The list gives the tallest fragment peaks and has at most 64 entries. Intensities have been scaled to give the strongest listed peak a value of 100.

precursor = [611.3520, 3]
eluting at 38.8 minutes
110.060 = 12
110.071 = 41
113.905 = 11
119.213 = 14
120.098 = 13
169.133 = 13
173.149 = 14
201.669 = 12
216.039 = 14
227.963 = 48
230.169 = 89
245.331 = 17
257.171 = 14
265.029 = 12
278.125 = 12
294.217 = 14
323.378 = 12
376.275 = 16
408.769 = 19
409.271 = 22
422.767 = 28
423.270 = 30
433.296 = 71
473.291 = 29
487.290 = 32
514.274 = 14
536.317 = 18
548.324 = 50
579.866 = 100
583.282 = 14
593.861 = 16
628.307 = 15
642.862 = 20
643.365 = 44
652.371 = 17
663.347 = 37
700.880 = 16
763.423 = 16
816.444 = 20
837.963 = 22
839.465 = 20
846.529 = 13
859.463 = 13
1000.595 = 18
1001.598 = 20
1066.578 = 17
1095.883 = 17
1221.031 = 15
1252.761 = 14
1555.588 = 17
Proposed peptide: (tmt)-K(tmt)QEEPVDDGK(tmt) (confidence 99%)
Formula: C71[13C]12H137N16[15N]3O26
Precursor mass error: +2.5 ppm
Share of listed intensity explained: 33%
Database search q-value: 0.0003
From protein: Myosin-VIIa (ck, Q9V3Z6)
Organism: Drosophila melanogaster
Precursor neutral mass: 1831.034 Da
Fragment matches: 376.275 = y1 | 433.296 = y2 | 548.324 = y3 | 663.347 = y4 | 859.463 = y6 | 294.217 = b1(2+) | 422.767 = b3(2+) | 487.290 = b4(2+) | 642.862 = b7(2+) | 230.169 = whole tag | 423.270 = b3(2+) M+1

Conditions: Sample species: Drosophila melanogaster. Sample details: material: embryos; time: 18-24 h after egg laying; extract: anti-HA immunoprecipitation; mixed conditions: BRWD3-HA IP and Oregon-R control IP, 3 replicates each. Proteins were digested with trypsin. MS/MS on Orbitrap Fusion, fragmentation by HCD.